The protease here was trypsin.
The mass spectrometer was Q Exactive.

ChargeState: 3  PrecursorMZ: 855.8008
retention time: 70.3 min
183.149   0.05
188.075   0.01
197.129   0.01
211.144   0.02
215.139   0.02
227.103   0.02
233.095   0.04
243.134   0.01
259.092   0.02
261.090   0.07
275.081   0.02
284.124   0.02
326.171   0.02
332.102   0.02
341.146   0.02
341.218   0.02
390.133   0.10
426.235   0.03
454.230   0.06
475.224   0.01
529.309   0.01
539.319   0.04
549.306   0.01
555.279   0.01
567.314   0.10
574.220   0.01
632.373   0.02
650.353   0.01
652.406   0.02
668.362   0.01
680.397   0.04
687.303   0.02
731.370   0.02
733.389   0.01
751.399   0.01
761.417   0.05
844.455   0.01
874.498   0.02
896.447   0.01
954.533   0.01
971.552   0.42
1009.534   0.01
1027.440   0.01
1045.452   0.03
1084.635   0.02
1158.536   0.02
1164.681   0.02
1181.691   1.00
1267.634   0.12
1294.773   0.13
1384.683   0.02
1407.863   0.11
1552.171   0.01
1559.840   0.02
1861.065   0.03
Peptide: MEEITTPEGGILIPIPIETEVKR (99%)
Share of listed intensity explained: 82%; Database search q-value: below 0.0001; Stretches of unproven order: M1-E2, I4-T6, P7-G10, T19-R23
Peak assignments: 632.37: y_5, 761.42: y_6, 874.50: y_7, 971.55: y_8, 1084.64: y_9, 1181.69: y_10, 1294.77: y_11, 1407.86: y_12, 1861.07: y_17, 261.09: b_2, 390.13: b_3, 1045.45: b_10, 1158.54: b_11, 954.53: y_8-NH3, 687.30: b_6-H2O, 1027.44: b_10-H2O, 233.10: a_2, 183.15: IP-CO internal, 197.13: IT-H2O internal, 211.14: IP internal, 215.14: IT internal, 227.10: PE internal, 243.13: EI internal, 259.09: EE internal, 284.12: PEG internal, 341.15: PEGG internal, 341.22: GGIL internal, 454.23: PEGGI internal, 567.31: PEGGIL internal